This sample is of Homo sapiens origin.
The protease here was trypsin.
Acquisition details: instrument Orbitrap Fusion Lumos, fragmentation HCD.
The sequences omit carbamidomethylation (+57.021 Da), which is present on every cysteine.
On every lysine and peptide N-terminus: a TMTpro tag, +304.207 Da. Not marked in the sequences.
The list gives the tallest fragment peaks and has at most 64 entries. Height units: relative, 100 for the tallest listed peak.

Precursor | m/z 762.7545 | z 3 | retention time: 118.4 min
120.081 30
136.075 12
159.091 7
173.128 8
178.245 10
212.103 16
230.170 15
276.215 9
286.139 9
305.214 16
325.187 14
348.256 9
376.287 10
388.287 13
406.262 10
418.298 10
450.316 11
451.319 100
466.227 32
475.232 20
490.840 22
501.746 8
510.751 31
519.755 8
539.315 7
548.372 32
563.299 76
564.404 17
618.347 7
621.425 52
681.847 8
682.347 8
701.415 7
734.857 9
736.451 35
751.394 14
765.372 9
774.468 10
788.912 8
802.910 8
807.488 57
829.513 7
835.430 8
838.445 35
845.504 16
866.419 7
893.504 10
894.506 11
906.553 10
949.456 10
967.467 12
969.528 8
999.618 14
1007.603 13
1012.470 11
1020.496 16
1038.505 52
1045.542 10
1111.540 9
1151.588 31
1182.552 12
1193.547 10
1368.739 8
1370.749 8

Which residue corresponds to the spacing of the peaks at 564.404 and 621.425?
The gap equals 57.021 and corresponds to glycine (G), which has a residue mass of 57.021.

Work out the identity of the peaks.
mz,ion
451.32,y(1)+ +K
564.40,y(2)+ +L
621.43,y(3)+ +G
736.45,y(4)+ +D
807.49,y(5)+ +A
906.55,y(6)+ +V
1007.60,y(7)+ +T
563.30,b(2)+ +EE
765.37,b(3)+ +W[Oxidation]
866.42,b(4)+ +T
967.47,b(5)+ +T
1038.51,b(6)+ +A
1151.59,b(7)+ +I
949.46,b(5)-H2O+
1020.50,b(6)-H2O+
406.26,a(1)+
286.14,internal-VAD
159.09,immonium W
305.21,intact tag

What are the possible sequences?
EEW[Oxidation]TTAIQTVADGLK
Match confidence: 90%

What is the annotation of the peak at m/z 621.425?
Assignment for m/z 621.425: y(3)+, i.e. the last 3 residues (GLK), charge 1+.

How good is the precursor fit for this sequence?
Against the calculated m/z of 762.7540, the error is +0.7 ppm.